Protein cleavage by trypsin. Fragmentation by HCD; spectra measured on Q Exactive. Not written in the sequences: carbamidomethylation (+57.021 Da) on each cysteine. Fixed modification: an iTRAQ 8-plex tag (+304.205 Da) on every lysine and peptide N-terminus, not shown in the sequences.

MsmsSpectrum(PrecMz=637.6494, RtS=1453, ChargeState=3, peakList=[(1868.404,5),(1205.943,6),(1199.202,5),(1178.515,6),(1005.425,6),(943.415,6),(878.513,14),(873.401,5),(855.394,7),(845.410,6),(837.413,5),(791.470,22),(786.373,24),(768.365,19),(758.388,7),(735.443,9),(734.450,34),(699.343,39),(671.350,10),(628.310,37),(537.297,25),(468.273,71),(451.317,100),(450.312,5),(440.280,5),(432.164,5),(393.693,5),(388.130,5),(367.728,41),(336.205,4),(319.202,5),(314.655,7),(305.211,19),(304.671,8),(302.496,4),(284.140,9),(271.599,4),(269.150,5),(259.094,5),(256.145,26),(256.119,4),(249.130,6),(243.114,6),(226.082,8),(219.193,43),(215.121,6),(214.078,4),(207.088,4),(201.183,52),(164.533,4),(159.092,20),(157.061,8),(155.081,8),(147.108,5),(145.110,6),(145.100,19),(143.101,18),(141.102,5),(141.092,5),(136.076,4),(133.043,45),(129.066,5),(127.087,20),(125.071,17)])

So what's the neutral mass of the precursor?
Subtract 1.00728 from the m/z and multiply the result by 3: 1909.926 Da.

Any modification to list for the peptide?
None to report.

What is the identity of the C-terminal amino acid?
K, lysine.

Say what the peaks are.
y1 +K (451.317); y2++ +W (319.202); y3 +P (734.450); y3++ (367.728); y4 +G (791.470); b1 +Y (468.273); b2 +C (628.310); b3 +A (699.343); b4 +S (786.373); b5 +S (873.401); b4-H2O (768.365); b5-H2O (855.394); a1 (440.280); a3 (671.350); a5 (845.410); int(GP-CO) (127.087); int(GP) (155.081); int(PW-CO) (256.145); int(PW) (284.140); immonium C(cam) (133.043); immonium Y (136.076); immonium W (159.092); whole tag (305.211)

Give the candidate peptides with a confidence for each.
1. YCASSCSGPWK (confidence 0.99)